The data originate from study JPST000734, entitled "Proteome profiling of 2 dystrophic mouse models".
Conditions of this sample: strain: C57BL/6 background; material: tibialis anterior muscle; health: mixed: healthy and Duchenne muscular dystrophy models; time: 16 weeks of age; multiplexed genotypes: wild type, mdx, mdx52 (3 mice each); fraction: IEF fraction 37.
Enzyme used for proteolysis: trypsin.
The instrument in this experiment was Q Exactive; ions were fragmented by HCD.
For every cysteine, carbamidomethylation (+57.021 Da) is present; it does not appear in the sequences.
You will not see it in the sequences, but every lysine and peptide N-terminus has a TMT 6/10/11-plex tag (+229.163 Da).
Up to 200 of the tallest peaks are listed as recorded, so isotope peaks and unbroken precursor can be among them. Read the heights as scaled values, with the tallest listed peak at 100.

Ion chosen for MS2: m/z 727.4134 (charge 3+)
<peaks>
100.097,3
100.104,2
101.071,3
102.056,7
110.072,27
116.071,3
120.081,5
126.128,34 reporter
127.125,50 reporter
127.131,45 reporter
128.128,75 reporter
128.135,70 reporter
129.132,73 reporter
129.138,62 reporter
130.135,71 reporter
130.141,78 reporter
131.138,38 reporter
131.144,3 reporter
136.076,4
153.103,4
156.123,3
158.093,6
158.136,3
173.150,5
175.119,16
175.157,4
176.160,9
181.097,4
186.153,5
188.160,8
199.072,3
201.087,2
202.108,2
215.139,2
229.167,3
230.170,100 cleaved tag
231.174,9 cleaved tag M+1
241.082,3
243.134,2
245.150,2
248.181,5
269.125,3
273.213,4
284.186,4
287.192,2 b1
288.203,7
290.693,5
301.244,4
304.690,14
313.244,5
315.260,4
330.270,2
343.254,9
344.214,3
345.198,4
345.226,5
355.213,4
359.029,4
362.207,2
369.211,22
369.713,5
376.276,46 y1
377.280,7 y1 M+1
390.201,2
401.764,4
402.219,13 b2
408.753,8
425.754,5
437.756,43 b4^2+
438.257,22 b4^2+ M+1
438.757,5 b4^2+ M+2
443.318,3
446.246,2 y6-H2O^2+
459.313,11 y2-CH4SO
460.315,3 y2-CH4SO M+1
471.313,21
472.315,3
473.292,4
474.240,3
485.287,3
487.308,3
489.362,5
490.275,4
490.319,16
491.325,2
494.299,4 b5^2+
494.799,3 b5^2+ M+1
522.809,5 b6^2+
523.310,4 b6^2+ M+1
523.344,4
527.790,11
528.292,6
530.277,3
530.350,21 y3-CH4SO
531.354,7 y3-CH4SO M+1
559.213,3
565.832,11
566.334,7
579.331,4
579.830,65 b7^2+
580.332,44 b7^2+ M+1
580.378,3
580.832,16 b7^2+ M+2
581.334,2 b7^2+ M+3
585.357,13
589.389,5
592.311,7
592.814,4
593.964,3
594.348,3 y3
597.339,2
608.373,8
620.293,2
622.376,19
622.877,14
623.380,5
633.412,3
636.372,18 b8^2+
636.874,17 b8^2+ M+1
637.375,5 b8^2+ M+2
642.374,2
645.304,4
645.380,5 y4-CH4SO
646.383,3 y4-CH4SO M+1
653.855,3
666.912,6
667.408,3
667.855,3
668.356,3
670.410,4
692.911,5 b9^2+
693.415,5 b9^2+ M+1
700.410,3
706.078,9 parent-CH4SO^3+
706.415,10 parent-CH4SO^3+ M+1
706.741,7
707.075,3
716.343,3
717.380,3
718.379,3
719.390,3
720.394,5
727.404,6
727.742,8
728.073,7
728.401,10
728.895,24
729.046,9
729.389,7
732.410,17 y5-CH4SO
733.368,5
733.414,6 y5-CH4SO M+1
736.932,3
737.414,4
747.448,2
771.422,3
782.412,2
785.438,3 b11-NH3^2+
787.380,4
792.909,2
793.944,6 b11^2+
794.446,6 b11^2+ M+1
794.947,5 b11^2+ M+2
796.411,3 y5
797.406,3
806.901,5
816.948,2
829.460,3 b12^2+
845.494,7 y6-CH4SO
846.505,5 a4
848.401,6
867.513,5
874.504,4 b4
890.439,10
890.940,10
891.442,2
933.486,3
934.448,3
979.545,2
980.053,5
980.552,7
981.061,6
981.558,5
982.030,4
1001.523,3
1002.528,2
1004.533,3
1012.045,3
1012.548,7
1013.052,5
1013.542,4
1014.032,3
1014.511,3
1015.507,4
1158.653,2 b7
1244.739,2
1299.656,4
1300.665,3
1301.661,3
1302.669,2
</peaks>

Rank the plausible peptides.
1. GDKDIGNIISDAM[Oxidation]K (firm)

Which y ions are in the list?
y1, y3 and y5.

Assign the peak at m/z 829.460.
m/z 829.460 = b12^2+; the first 12 residues (GDKDIGNIISDA), charge 2+.

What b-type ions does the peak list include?
b1, b2, b4, b5, b6, b7, b8, b9, b11 and b12.